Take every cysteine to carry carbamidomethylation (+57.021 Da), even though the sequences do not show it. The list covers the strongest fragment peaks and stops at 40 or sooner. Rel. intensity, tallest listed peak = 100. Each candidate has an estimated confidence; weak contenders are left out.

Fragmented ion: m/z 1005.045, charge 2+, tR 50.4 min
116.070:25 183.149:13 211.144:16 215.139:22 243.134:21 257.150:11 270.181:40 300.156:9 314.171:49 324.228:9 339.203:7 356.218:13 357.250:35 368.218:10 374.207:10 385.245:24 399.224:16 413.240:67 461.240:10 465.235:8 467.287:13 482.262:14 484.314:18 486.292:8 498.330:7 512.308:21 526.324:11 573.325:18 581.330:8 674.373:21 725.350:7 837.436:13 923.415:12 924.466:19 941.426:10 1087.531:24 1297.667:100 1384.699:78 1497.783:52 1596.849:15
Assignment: VGIE(+14.02)VLSPIYSYTSEPIK
Confidence: good, 90%
Calculated monoisotopic mass: 2008.0769 Da; Share of listed intensity explained: 82%; Observed mass: 2008.075 Da; Order taken from the database: V1-I3, P8-I9, P16-K18
What each peak is:
| m/z | ion |
|---|---|
| 183.15 | int. PI-CO |
| 211.14 | int. PI |
| 215.14 | int. E(+14.02)V-CO |
| 243.13 | int. E(+14.02)V |
| 257.15 | int. IE(+14.02) |
| 270.18 | b3 |
| 314.17 | int. GIE(+14.02) |
| 356.22 | int. IE(+14.02)V |
| 357.25 | y3 |
| 374.21 | int. PIY |
| 385.25 | a4 |
| 413.24 | b4 |
| 461.24 | int. SPIY |
| 484.31 | a5 |
| 486.29 | y4 |
| 512.31 | b5 |
| 573.33 | y5 |
| 674.37 | y6 |
| 725.35 | int. PIYSYT |
| 837.44 | y7 |
| 924.47 | y8 |
| 1087.53 | y9 |
| 1297.67 | y11 |
| 1384.70 | y12 |
| 1497.78 | y13 |
| 1596.85 | y14 |

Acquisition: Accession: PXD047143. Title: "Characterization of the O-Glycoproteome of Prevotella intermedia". Material from Prevotella intermedia ATCC 25611 = DSM 20706 was analysed. Sample conditions: strain: ATCC 25611. Protein cleavage by trypsin. The instrument was Orbitrap Fusion Lumos.